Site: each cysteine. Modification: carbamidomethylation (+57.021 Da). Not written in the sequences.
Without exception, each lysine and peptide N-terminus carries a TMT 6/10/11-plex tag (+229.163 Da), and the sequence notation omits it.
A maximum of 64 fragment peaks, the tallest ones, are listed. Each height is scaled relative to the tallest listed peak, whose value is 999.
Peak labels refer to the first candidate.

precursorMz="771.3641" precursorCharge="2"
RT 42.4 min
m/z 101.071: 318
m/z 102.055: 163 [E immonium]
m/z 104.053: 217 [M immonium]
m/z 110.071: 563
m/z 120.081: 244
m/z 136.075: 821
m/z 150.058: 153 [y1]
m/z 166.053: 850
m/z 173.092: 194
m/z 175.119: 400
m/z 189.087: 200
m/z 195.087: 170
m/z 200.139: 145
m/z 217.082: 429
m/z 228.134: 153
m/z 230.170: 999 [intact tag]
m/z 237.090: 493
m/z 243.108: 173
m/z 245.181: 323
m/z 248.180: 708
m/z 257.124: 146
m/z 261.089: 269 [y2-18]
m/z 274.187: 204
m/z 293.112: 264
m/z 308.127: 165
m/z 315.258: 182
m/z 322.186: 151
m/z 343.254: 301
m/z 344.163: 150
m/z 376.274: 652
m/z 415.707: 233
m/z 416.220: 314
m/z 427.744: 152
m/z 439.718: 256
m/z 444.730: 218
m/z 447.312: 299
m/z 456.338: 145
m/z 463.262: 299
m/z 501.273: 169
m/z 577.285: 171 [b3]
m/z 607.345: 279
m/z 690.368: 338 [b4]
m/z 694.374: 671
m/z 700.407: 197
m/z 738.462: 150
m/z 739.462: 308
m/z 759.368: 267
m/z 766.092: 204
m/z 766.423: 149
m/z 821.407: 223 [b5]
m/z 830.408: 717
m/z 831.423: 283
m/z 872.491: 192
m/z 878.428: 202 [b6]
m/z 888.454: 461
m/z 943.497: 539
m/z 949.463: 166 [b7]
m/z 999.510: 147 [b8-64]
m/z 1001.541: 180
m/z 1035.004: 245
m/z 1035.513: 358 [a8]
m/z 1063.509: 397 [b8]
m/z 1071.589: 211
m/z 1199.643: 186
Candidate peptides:
1. M[Oxidation]AEIMGANISEM [highly likely]
Chemical formula: C60[13C]4H109N14[15N]O22S3
Theoretical neutral mass: 1540.7138 Da
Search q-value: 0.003
Protein: Iron-containing alcohol dehydrogenase (DQK91_21595, A0A6P1Z9T4)
Protein positions: 307-318
Neutral mass: 1540.714 Da
Specificity: one end was not made by the enzyme

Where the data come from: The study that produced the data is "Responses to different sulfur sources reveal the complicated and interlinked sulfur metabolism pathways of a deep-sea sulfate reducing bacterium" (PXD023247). The sample under study is from Oceanidesulfovibrio marinus. Sample conditions: run type: fraction series; strain: CS1; material: cells. The proteins underwent trypsin digestion. Precursors were fragmented using HCD; instrument: Q Exactive Plus.